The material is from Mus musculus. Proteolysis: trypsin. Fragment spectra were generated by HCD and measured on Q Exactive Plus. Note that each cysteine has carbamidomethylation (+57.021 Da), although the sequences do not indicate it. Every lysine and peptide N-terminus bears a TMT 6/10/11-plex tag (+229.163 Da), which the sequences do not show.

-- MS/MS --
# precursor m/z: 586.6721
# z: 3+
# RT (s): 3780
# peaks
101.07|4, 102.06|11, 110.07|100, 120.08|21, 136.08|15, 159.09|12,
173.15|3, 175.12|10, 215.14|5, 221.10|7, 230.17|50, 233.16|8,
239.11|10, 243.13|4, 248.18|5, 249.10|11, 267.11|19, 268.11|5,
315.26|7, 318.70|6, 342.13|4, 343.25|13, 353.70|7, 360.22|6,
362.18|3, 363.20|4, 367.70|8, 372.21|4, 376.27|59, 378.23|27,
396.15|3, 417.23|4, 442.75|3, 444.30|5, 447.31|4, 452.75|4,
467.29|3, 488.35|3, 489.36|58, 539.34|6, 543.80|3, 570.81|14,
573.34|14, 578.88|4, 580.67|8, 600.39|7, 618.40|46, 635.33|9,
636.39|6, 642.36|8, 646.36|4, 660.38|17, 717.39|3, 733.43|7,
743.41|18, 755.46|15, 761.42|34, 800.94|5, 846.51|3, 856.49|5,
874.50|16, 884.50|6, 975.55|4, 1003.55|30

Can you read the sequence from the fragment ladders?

The precursor ion (m/z 586.6721, charge 3+) has a neutral mass of 1756.994 Da.

Reading from the C-terminal end, the y series starts at water plus a proton (19.018):
y1 376.27: +357.25 = K(+229.16)
y2 489.36: +113.09 = L/I
y3 618.40: +129.04 = E
y4 755.46: +137.06 = H
y5 884.50: +129.04 = E
Interval from the last y ion to the full peptide (MH+): 873.50 = residues not identified by this step

The b series goes from the N-terminus, and its starting value is a proton (1.007):
b1 343.25: +342.24 = L/I with the terminal +229.16
b2 444.30: +101.05 = T
b3 573.34: +129.04 = E
b4 660.38: +87.04 = S
b5 761.42: +101.04 = T
b6 874.50: +113.08 = L/I
b7 1003.55: +129.05 = E

The peptide that matches is ITESTLEHELK, with a calculated mass of 1756.998 Da. The mass differences alone cannot distinguish L from I.

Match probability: 99%
Ion assignments: 376.27 y1, 489.36 y2, 618.40 y3, 755.46 y4, 378.23 y4²⁺, 884.50 y5, 442.75 y5²⁺, 343.25 b1, 444.30 b2, 573.34 b3, 660.38 b4, 761.42 b5, 874.50 b6, 1003.55 b7, 570.81 b8²⁺, 635.33 b9²⁺, 600.39 y3-H2O, 642.36 b4-H2O, 743.41 b5-H2O, 856.49 b6-H2O, 315.26 a1, 733.43 a5, 846.51 a6, 975.55 a7, 580.67 p-H2O³⁺, 215.14 int(TL), 239.11 int(EH-CO), 243.13 int(LE), 249.10 int(EH-H2O), 267.11 int(EH), 396.15 int(EHE), 102.06 E immonium, 110.07 H immonium, 230.17 tag ion